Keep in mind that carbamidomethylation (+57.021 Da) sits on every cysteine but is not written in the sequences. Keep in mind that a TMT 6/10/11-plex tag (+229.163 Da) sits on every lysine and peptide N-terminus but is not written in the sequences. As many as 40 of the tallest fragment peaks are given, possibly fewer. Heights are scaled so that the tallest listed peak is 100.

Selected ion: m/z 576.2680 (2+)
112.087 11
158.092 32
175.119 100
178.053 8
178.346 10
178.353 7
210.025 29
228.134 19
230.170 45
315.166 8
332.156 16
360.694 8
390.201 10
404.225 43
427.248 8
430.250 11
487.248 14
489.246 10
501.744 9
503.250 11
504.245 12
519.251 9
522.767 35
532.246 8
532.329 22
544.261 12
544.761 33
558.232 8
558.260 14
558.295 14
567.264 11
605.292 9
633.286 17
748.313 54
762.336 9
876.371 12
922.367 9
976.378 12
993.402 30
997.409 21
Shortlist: {"CNEDQTR": "99%"}
Elemental formula: C41[13C]4H75N14[15N]O18S; Calculated mass: 1150.5240 Da; Precursor mass error: -2.2 ppm; Matched intensity: 49%; Backbone bonds with an ion: 6 of 6; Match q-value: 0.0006; Order taken from the database: none
Assignments: y1 (175.12), b4 (748.31), whole tag (230.17), y3 (404.23), y1-17 (158.09), b3 (633.29), b2 (504.25), b5 (876.37), prec-18(2+) (567.26), imm R-17 (112.09), b1 (390.20), y4 (519.25), y6 (762.34), a3 (605.29)

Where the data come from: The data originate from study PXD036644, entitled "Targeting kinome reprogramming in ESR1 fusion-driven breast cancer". Organisms in this study: Homo sapiens and Mus musculus. Conditions of this sample: material: patient-derived xenograft tumor; clinical group: ER-positive breast cancer; fraction: 04. The enzyme used for digestion was trypsin. Fragmentation by HCD; spectra measured on LTQ Orbitrap.